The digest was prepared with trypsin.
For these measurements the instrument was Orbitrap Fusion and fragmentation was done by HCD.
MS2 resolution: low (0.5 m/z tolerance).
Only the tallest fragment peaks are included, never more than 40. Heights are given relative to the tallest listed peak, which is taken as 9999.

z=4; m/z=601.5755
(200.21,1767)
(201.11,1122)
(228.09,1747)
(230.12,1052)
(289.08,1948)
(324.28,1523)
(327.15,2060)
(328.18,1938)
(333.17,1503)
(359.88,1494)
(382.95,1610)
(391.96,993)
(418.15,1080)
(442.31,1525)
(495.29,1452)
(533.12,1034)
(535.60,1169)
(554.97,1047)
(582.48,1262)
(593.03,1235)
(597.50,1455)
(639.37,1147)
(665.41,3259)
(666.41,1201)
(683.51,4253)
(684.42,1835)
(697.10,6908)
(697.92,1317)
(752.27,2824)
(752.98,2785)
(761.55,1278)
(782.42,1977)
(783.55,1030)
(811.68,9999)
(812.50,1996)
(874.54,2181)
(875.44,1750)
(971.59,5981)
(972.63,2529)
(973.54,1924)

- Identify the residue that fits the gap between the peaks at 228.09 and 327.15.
  Gap of 99.06 observed, consistent with residue mass 99.07 for valine (V).

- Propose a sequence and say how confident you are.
  1. ARVPASTVTQGNLHPETLIEGGR | 99%

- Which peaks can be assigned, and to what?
  a2 200.21, b2 228.09, y3 289.08, b3 327.15, b8 2+ 391.96, y4 418.15, b9 2+ 442.31, b5 495.29, y10 2+ 554.97, b6 582.48, b13-H2O 2+ 639.37, b7-H2O 665.41, b7-H2O 13C 666.41, b7 683.51, b7 13C 684.42, y13 2+ 697.10, b8 782.42, b8 13C 783.55, y15 2+ 811.68, y8 874.54, y9 971.59, y9 13C 972.63